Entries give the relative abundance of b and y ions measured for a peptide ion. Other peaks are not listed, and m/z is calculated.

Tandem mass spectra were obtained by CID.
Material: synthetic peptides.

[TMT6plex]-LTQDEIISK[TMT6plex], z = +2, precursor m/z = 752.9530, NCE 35
343.254 / 250 [b1]
376.276 / 180 [y1]
444.302 / 140 [b2]
463.308 / 509 [y2]
572.361 / 150 [b3]
576.392 / 410 [y3]
687.387 / 999 [b4]
689.476 / 310 [y4]
816.430 / 360 [b5]
818.518 / 869 [y5]
929.514 / 420 [b6]
933.545 / 220 [y6]
1042.598 / 350 [b7]
1061.604 / 130 [y7]
1129.630 / 120 [b8]
1162.652 / 500 [y8]

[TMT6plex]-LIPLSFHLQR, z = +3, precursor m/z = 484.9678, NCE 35
175.119 / 80 [y1]
277.164 / 569 [y4 2+]
303.178 / 200 [y2]
343.254 / 100 [b1]
350.698 / 210 [y5 2+]
394.214 / 260 [y6 2+]
416.262 / 719 [y3]
456.338 / 999 [b2]
499.283 / 120 [y8 2+]
519.321 / 220 [b7 2+]
553.320 / 679 [y4]
555.825 / 60 [y9 2+]
575.863 / 130 [b8 2+]
639.892 / 150 [b9 2+]
666.475 / 300 [b4]
700.389 / 240 [y5]
753.507 / 290 [b5]
787.421 / 360 [y6]
900.505 / 280 [y7]
997.558 / 30 [y8]

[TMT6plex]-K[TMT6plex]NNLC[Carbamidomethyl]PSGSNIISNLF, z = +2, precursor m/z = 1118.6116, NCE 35
587.428 / 70 [b1]
593.329 / 20 [y5]
665.371 / 40 [b8 2+]
701.471 / 50 [b2]
708.887 / 70 [b9 2+]
765.909 / 410 [b10 2+]
815.514 / 100 [b3]
822.451 / 400 [b11 2+]
878.993 / 799 [b12 2+]
907.488 / 10 [y8]
922.509 / 240 [b13 2+]
928.598 / 210 [b4]
964.510 / 20 [y9]
979.530 / 999 [b14 2+]
1036.072 / 949 [b15 2+]
1088.629 / 410 [b5]
1148.595 / 100 [y11]
1272.714 / 80 [b7]
1308.625 / 20 [y12]
1329.735 / 30 [b8]
1416.767 / 40 [b9]
1530.810 / 50 [b10]
1643.894 / 60 [b11]
1756.978 / 40 [b12]
1844.010 / 10 [b13]

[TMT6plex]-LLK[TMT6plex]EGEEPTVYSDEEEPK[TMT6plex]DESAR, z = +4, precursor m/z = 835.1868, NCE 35
333.188 / 20 [y3]
343.254 / 20 [b1]
407.302 / 20 [b3 2+]
430.556 / 10 [y9 3+]
456.338 / 20 [b2]
462.231 / 120 [y4]
467.761 / 10 [y6 2+]
471.823 / 60 [b4 2+]
473.570 / 30 [y10 3+]
500.334 / 10 [b5 2+]
516.288 / 110 [y7 2+]
540.923 / 10 [y12 3+]
564.855 / 120 [b6 2+]
577.258 / 30 [y5]
580.809 / 90 [y8 2+]
595.278 / 20 [y13 3+]
628.300 / 30 [y14 3+]
629.376 / 230 [b7 2+]
645.330 / 80 [y9 2+]
677.903 / 20 [b8 2+]
694.334 / 20 [y16 3+]
709.852 / 160 [y10 2+]
728.427 / 140 [b9 2+]
767.365 / 40 [y11 2+]
777.961 / 140 [b10 2+]
780.362 / 50 [y18 3+]
799.369 / 300 [y19 3+]
810.881 / 70 [y12 2+]
813.596 / 999 [b3]
842.384 / 20 [y20 3+]
859.492 / 70 [b11 2+]
892.413 / 80 [y13 2+]
903.008 / 40 [b12 2+]
921.163 / 40 [b18 3+]
934.516 / 10 [y6]
941.947 / 80 [y14 2+]
942.639 / 30 [b4]
959.505 / 170 [b19 3+]
960.522 / 260 [b13 2+]
961.470 / 80 [y21 3+]
992.471 / 20 [y15 2+]
999.660 / 70 [b5]
1002.520 / 70 [b20 3+]
1025.043 / 50 [b14 2+]
1031.568 / 80 [y7]
1040.997 / 220 [y16 2+]
1055.209 / 80 [b22 3+]
1089.565 / 70 [b15 2+]
1105.519 / 30 [y17 2+]
1128.703 / 40 [b6]
1154.086 / 60 [b16 2+]
1160.611 / 30 [y8]
1170.040 / 20 [y18 2+]
1198.551 / 30 [y19 2+]
1257.745 / 40 [b7]
1263.072 / 20 [y20 2+]
1554.914 / 10 [b10]
1620.755 / 10 [y12]

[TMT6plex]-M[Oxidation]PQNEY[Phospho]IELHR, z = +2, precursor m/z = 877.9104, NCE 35
312.178 / 60 [y2]
377.206 / 420 [b1]
425.262 / 160 [y3]
474.258 / 10 [b2]
554.305 / 50 [y4]
602.317 / 40 [b3]
641.285 / 20 [y9 2+]
667.389 / 50 [y5]
689.811 / 150 [y10 2+]
716.360 / 50 [b4]
790.854 / 50 [b10 2+]
910.418 / 110 [y6]
1039.461 / 50 [y7]
1088.432 / 20 [b6]
1153.504 / 90 [y8]
1201.516 / 30 [b7]
1281.562 / 110 [y9]
1330.559 / 90 [b8]
1378.615 / 999 [y10]
1443.643 / 60 [b9]
1580.702 / 100 [b10]

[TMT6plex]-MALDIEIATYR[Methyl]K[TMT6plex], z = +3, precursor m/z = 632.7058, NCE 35
188.642 / 10 [y1 2+]
273.700 / 10 [y2 2+]
355.232 / 20 [y3 2+]
361.211 / 120 [b1]
376.276 / 340 [y1]
405.755 / 20 [y4 2+]
432.248 / 150 [b2]
441.274 / 40 [y5 2+]
497.816 / 529 [y6 2+]
545.332 / 120 [b3]
546.393 / 240 [y2]
562.337 / 80 [y7 2+]
618.879 / 999 [y8 2+]
660.359 / 669 [b4]
676.393 / 140 [y9 2+]
709.456 / 30 [y3]
732.935 / 210 [y10 2+]
760.921 / 80 [b11 2+]
768.453 / 529 [y11 2+]
773.443 / 160 [b5]
810.503 / 40 [y4]
881.541 / 70 [y5]
902.485 / 529 [b6]
994.625 / 50 [y6]
1015.570 / 80 [b7]
1086.607 / 40 [b8]
1123.667 / 40 [y7]
1187.654 / 20 [b9]

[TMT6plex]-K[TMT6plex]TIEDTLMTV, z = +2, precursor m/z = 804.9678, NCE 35
523.318 / 350 [b5 2+]
564.306 / 40 [y5]
573.842 / 290 [b6 2+]
587.428 / 20 [b1]
630.384 / 999 [b7 2+]
688.476 / 20 [b2]
695.904 / 729 [b8 2+]
746.428 / 609 [b9 2+]
930.602 / 20 [b4]
1045.629 / 40 [b5]
1146.677 / 30 [b6]
1259.761 / 70 [b7]
1390.802 / 30 [b8]

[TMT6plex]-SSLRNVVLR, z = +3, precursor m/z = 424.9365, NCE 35
175.119 / 290 [y1]
288.203 / 150 [y2]
317.202 / 30 [b1]
337.213 / 290 [b4 2+]
378.746 / 20 [y6 2+]
387.271 / 370 [y3]
394.235 / 220 [b5 2+]
404.234 / 220 [b2]
435.288 / 70 [y7 2+]
443.769 / 290 [b6 2+]
478.804 / 300 [y8 2+]
486.340 / 220 [y4]
493.303 / 759 [b7 2+]
517.318 / 210 [b3]
549.845 / 999 [b8 2+]
600.383 / 330 [y5]
869.568 / 20 [y7]
886.531 / 10 [b6]
985.599 / 40 [b7]

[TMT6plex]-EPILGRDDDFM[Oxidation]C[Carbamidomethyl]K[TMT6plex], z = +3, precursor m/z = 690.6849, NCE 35
359.213 / 300 [b1]
376.276 / 100 [y1]
505.795 / 100 [b7 2+]
536.306 / 100 [y2]
563.309 / 699 [b8 2+]
620.822 / 999 [b9 2+]
682.434 / 100 [b4]
767.874 / 100 [b11 2+]
830.410 / 300 [y4]
856.421 / 599 [y12 2+]
945.437 / 100 [y5]

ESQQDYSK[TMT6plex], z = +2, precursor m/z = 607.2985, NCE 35
345.140 / 50 [b3]
376.276 / 390 [y1]
435.232 / 50 [y5 2+]
463.308 / 999 [y2]
473.199 / 70 [b4]
499.261 / 150 [y6 2+]
542.777 / 70 [y7 2+]
588.226 / 80 [b5]
626.371 / 360 [y3]
741.398 / 250 [y4]
751.289 / 160 [b6]
838.321 / 60 [b7]
869.457 / 110 [y5]